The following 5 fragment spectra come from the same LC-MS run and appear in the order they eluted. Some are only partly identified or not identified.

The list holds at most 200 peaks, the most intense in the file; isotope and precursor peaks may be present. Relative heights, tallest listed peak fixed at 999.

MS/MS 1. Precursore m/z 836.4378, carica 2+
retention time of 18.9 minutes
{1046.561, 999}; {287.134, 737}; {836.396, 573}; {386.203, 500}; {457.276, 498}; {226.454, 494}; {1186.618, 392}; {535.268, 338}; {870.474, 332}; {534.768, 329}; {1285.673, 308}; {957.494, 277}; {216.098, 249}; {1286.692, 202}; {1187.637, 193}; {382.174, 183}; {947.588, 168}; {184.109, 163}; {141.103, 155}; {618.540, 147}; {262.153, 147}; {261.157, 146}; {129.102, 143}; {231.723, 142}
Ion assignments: 287.134 b3+; 386.203 b4+; 457.276 y4+; 1186.618 y12+; 535.268 y11-NH3++ 13C; 870.474 y9+; 534.768 y11-NH3++; 1285.673 y13+; 957.494 y10+; 216.098 b2+; 261.157 y2+; 129.102 y1-H2O+
Possible sequences:
1) TNAVVTQSPSAGTPVNK picked at isotope +1 (99%)
Chemical formula: C70H119N21O26 | Intensity explained: 54% | Cleavages seen: 8 of 16 | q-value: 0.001

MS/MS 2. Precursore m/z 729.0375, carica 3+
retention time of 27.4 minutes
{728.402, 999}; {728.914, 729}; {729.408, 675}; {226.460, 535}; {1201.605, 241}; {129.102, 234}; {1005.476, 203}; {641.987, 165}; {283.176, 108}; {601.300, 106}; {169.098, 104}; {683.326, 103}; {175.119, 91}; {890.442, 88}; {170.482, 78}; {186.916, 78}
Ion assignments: 1201.605 y11+; 1005.476 y9+; 283.176 internal-PGK; 601.300 y11++; 683.326 b6-H2O+; 175.119 y1+; 890.442 y8+
Possible sequences:
1) LFHSSEPGKPVDDATITVDR picked at isotope +1 (60%)

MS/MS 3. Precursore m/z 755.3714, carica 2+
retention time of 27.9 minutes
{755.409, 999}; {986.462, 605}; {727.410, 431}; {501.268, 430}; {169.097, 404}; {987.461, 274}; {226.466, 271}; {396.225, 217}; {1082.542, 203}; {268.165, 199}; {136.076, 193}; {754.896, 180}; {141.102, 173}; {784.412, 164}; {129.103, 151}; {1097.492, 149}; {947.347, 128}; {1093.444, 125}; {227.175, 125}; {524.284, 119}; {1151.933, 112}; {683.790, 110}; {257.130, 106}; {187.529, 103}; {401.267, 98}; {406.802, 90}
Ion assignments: 986.462 y9+; 501.268 y5+; 169.097 b2+; 987.461 y9+ 13C; 396.225 b4+; 268.165 b3+; 141.102 a2+; 129.103 y1-H2O+; 1097.492 y10-NH3+; 524.284 b5+
Possible sequences:
1) PAVQQPSWDPDAAK (90%)
Chemical formula: C67H100N18O22 | Intensity explained: 44% | Cleavages seen: 5 of 13 | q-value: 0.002

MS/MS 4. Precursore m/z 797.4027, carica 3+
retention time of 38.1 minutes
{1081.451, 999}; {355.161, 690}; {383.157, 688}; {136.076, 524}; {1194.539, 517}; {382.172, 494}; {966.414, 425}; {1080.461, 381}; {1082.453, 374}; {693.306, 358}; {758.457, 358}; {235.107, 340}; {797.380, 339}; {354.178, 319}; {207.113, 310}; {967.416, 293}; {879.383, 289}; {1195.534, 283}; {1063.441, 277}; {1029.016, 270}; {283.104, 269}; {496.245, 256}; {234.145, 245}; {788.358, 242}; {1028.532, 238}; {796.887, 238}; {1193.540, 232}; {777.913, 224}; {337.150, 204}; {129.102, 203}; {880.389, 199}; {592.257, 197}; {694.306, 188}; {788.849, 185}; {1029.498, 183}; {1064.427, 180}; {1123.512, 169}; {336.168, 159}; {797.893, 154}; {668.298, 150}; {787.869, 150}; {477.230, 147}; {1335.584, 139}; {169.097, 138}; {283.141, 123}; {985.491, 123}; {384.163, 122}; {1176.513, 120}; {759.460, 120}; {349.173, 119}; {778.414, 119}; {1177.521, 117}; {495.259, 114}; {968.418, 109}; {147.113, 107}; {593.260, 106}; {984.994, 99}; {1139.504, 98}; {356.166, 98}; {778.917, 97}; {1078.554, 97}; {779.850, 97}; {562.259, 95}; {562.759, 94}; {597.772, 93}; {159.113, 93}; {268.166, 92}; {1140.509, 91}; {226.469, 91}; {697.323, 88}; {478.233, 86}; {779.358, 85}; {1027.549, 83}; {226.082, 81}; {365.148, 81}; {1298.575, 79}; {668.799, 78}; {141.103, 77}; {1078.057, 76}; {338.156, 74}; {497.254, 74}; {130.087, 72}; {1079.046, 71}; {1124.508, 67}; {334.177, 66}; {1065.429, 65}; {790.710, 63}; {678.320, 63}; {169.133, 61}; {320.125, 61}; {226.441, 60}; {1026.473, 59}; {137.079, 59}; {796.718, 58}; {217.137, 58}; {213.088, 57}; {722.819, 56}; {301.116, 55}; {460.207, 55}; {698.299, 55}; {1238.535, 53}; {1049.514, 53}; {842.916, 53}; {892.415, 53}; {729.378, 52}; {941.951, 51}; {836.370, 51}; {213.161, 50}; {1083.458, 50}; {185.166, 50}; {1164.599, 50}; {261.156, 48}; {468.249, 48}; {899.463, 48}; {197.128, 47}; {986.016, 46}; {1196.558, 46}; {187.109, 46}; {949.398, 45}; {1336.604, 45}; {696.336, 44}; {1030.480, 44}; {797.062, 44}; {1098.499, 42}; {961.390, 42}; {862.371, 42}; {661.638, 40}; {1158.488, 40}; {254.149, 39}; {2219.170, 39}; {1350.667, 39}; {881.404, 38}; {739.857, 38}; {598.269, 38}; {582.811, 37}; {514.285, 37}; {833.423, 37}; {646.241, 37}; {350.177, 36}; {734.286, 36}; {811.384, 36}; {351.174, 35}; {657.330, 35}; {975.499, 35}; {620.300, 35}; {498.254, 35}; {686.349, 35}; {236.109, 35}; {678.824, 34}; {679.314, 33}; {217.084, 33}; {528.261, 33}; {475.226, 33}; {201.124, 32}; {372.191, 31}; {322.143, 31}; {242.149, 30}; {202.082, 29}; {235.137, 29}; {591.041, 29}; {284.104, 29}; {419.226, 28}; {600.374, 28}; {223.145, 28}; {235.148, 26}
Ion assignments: 136.076 immonium Y; 758.457 y6+; 235.107 b2+; 207.113 a2+; 1028.532 y19++; 777.913 y14++; 985.491 y18++ 13C; 759.460 y6+ 13C; 778.414 y14++ 13C; 984.994 y18++; 778.917 y14++ 13C2; 1078.554 y20++ 13C; 1027.549 y9+; 1078.057 y20++; 1079.046 y20++ 13C2; 334.177 b3+; 137.079 immonium Y 13C; 729.378 y13++; 1164.599 y10+; 582.811 y10++; 514.285 y9++; 833.423 y15-H2O++; 236.109 b2+ 13C
Possible sequences:
1) AYVSGDLEPHGVHPGDPYPLLR picked at isotope +1 (80%)

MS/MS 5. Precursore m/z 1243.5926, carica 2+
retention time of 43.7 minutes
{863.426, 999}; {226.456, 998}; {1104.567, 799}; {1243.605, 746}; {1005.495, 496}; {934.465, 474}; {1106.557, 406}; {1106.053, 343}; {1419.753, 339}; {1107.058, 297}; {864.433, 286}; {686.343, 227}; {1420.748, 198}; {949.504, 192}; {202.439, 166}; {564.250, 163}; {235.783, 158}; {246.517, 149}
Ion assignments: 863.426 y9+; 1104.567 y12+; 1005.495 y11+; 934.465 y10+; 1419.753 y15+; 864.433 y9+ 13C; 1420.748 y15+ 13C
Possible sequences:
1) ALEEGGAM(ox)EYTTIVAAPASDAAGFK (60%)

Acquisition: The study examines the function of DivIVA-domain proteins of Mycobacterium smegmatis, here the interaction partners of Msm5083 in lipid biogenesis. Anti-FLAG immunoprecipitates from a strain expressing 3XFLAG-tagged Msm5083 and from a control strain carrying the empty 3XFLAG vector, both grown 12 h, were compared in four biological replicates each. Experimental condition: organism: Mycobacterium smegmatis; material: cell lysate immunoprecipitate; treatment: anti-FLAG pull-down; time: 12 h growth. The peptides result from digestion with trypsin. The fragmentation method was HCD, and the measurements were made on orbitrap.